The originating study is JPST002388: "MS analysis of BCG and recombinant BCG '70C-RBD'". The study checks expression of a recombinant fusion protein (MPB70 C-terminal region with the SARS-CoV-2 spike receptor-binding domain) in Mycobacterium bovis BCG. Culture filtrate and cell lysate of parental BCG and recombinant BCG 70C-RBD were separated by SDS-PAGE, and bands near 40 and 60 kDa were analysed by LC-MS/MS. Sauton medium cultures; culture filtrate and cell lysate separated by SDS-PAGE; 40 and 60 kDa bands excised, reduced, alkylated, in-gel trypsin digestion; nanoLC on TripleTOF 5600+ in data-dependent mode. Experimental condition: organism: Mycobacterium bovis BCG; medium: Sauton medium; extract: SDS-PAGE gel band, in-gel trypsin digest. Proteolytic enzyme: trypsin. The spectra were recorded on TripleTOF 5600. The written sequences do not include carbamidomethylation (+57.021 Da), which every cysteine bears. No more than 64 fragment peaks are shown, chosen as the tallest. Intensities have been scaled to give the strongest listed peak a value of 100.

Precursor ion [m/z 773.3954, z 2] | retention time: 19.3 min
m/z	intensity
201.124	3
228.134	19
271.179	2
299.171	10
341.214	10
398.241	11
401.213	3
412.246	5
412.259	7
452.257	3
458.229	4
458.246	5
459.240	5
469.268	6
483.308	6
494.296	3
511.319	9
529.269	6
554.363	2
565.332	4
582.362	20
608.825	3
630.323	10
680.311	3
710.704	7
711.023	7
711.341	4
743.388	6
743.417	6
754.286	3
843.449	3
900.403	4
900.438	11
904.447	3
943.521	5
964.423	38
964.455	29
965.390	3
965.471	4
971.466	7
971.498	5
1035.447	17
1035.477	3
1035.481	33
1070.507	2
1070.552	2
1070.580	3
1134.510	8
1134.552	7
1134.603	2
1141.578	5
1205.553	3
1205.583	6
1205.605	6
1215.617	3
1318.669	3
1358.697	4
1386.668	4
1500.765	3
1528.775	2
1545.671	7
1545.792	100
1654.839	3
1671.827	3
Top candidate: INIAVAPLCNAM[+15.9949]SR, probable, 90%
Molecular formula: C64H112N20O20S2; Calculated monoisotopic mass: 1544.7803 Da; Precursor mass error: -2.6 ppm; Share of listed intensity explained: 53%; Bonds covered: 6 of 13; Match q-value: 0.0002; Residues whose order the peaks leave open: I1-N2, P7-L8, C9-R14
Matched peaks: parent at 1545.792 | y8 at 964.423 | b6 at 582.362 | b2 at 228.134 | NIAV internal at 398.241 | y8-64 at 900.438 | b3 at 341.214 | NIA internal at 299.171 | b5 at 511.319 | b4 at 412.259 | y10 at 1134.552 | y9-64 at 971.466 | y11 at 1205.583 | y11-64 at 1141.578 | b6-17 at 565.332 | b5-17 at 494.296 | y12 at 1318.669 | y6 at 754.286 | y9 at 1035.477 | y10-64 at 1070.552 | a6 at 554.363